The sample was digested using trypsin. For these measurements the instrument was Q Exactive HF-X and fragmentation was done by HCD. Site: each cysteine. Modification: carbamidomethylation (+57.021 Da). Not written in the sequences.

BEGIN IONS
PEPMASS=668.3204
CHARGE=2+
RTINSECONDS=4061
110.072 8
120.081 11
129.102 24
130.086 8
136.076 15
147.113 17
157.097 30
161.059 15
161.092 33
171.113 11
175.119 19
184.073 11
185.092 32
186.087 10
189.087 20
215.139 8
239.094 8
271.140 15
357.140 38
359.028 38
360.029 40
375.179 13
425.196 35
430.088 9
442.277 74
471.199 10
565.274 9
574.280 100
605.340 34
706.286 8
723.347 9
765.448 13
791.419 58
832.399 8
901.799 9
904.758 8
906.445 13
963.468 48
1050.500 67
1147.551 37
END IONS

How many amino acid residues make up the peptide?
12 residues in total.

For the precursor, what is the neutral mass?
1334.626 Da, which is the difference m/z − 1.00728 multiplied by 2.

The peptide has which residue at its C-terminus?
R (arginine).

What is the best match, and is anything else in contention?
TSPSGDWYPGLR [0.99]

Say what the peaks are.
175.12 y1
442.28 y4
605.34 y5
791.42 y6
906.45 y7
963.47 y8
1050.50 y9
1147.55 y10
574.28 y10 2+
189.09 b2
565.27 y10-H2O 2+
161.09 a2
157.10 internal SP-CO
171.11 internal GL
185.09 internal SP
357.14 internal PSGD
706.29 internal PSGDWY
136.08 imm. Y

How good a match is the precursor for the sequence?
Theory gives m/z 668.3200; the error is then +0.5 ppm.

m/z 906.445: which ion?
At m/z 906.445: y7, corresponding to the last 7 residues (DWYPGLR), charge 1+.

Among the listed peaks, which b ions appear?
b2.

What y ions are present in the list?
y1, y4, y5, y6, y7, y8, y9 and y10.